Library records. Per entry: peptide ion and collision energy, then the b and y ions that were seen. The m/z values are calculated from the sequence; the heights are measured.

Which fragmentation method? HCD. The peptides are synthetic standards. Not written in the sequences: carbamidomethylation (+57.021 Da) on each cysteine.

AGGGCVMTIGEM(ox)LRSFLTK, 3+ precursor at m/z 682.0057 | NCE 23
243.109 : 7 b4
403.139 : 13 b5
502.208 : 20 b6
599.318 : 27 y10²⁺
655.860 : 13 y11²⁺
706.384 : 47 y12²⁺
771.905 : 100 y13²⁺
821.439 : 67 y14²⁺
901.454 : 20 y15²⁺
929.965 : 13 y16²⁺
958.476 : 20 y17²⁺
986.986 : 7 y18²⁺

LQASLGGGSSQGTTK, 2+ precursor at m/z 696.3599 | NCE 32
147.113 : 2 y1
242.150 : 72 b2
248.160 : 4 y2
313.187 : 22 b3
349.208 : 2 y3
383.190 : 4 y8²⁺
400.219 : 8 b4
406.230 : 11 y4
440.212 : 2 y10²⁺
496.754 : 3 y11²⁺
513.303 : 2 b5
534.288 : 5 y5
621.320 : 8 y6
708.352 : 6 y7
765.374 : 10 y8
822.395 : 25 y9
879.417 : 100 y10
992.501 : 27 y11
1079.533 : 35 y12
1150.570 : 59 y13

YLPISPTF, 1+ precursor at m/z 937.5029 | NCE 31
267.134 : 31 y2
277.155 : 16 b2
364.187 : 100 y3
374.207 : 10 b3
451.219 : 50 y4
661.356 : 40 y6